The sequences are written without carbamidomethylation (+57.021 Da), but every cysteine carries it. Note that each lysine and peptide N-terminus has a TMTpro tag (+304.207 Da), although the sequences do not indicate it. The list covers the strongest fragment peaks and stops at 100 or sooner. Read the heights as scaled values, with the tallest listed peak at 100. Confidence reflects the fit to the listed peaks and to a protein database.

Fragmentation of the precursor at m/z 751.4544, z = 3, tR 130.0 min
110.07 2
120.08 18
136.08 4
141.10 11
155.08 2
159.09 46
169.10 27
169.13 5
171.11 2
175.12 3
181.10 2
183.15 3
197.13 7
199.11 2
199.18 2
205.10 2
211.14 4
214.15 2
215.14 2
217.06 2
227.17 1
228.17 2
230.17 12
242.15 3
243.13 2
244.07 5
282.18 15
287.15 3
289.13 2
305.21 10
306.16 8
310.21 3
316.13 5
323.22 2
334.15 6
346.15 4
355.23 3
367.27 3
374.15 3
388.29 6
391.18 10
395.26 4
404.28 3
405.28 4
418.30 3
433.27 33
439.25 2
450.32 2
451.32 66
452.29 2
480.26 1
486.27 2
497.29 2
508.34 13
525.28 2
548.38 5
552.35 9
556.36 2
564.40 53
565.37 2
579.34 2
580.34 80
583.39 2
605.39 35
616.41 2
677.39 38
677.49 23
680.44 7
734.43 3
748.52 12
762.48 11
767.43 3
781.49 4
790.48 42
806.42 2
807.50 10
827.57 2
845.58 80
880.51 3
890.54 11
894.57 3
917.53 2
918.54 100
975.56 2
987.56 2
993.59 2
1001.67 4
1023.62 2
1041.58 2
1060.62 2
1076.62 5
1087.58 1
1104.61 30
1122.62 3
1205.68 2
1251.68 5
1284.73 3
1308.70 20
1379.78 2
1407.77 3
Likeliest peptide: QFPLQWFGVPAILK
Conf.: 0.99
Theoretical neutral mass: 2251.3378 Da; Precursor mass error: +1.6 ppm; Cleavages seen: 13 of 13; Order not shown by the fragments: none
Annotation: 120.08 (immonium F), 141.10 (int(PA-CO)), 159.09 (immonium W), 169.10 (int(PA)), 169.13 (int(VP-CO)), 183.15 (int(PL-CO)), 197.13 (int(VP)), 199.18 (int(IL-CO)), 205.10 (int(FG)), 211.14 (int(PL)), 214.15 (int(LQ-CO)), 227.17 (int(IL)), 242.15 (int(LQ)), 282.18 (int(PAI)), 305.21 (intact tag), 306.16 (int(WF-CO)), 334.15 (int(WF)), 391.18 (int(WFG)), 395.26 (int(PAIL)), 405.28 (a1), 433.27 (b1), 451.32 (y1), 486.27 (int(FPLQ)), 525.28 (int(PLQW)), 552.35 (a2), 564.40 (y2), 580.34 (b2), 677.39 (b3), 677.49 (y3), 748.52 (y4), 762.48 (a4), 790.48 (b4), 845.58 (y5), 890.54 (a5), 918.54 (b5), 1001.67 (y7), 1076.62 (a6), 1087.58 (b6-NH3), 1104.61 (b6), 1251.68 (b7), 1308.70 (b8), 1379.78 (a9), 1407.77 (b9)

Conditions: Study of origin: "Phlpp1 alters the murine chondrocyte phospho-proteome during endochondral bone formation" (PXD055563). Species: Mus musculus. Sample details: material: chondrocytes; extract: total protein (unenriched); fraction: 09. enzyme=trypsin. The spectra were recorded on Orbitrap Fusion Lumos.